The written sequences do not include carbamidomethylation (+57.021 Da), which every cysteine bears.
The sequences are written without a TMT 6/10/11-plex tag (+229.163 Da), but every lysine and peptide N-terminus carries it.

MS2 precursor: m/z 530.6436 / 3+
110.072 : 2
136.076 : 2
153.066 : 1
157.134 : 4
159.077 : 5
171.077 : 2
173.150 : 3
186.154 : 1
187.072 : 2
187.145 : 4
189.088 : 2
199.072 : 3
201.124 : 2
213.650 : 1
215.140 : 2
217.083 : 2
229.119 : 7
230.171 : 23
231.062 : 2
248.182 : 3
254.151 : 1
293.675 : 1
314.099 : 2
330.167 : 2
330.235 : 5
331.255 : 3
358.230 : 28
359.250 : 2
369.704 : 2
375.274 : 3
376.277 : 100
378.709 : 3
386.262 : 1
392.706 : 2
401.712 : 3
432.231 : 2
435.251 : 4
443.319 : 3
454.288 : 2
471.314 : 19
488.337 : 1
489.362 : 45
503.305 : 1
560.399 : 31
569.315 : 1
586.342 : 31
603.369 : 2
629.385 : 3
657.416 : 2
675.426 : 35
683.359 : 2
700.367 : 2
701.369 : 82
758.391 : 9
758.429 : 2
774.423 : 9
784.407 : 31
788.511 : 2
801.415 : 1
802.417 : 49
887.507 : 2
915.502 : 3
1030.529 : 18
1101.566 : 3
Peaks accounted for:
y1	376.277
y2	489.362
y3	560.399
y4	675.426
y5	788.511
b1	358.230
b2	471.314
b3	586.342
b4	701.369
b5	802.417
b6	915.502
b7	1030.529
b8	1101.566
y1-NH3	359.250
y4-H2O	657.416
b2-NH3	454.288
b3-NH3	569.315
b4-H2O	683.359
b5-H2O	784.407
a1	330.235
a2	443.319
a5	774.423
a6	887.507
int DA-CO	159.077
int DA	187.072
int TL-CO	187.145
int DT-CO	189.088
int DT-H2O	199.072
int LN[+0.9840]-CO	201.124
int TL	215.140
int DT	217.083
int LN[+0.9840]	229.119
int N[+0.9840]D	231.062
int DTL	330.167
whole tag	230.171
Call: QLN[+0.9840]DTLDAIK, 0.99
Modified residues: deamidation on N3; Chemical formula: C64[13C]8H122N14[15N]2O23; Calculated mass: 1588.9078 Da; Error: +0.7 ppm; Neutral mass: 1588.909 Da

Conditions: Derived from Mus musculus. Sample details: strain: C57BL/6J; material: pancreatic islets.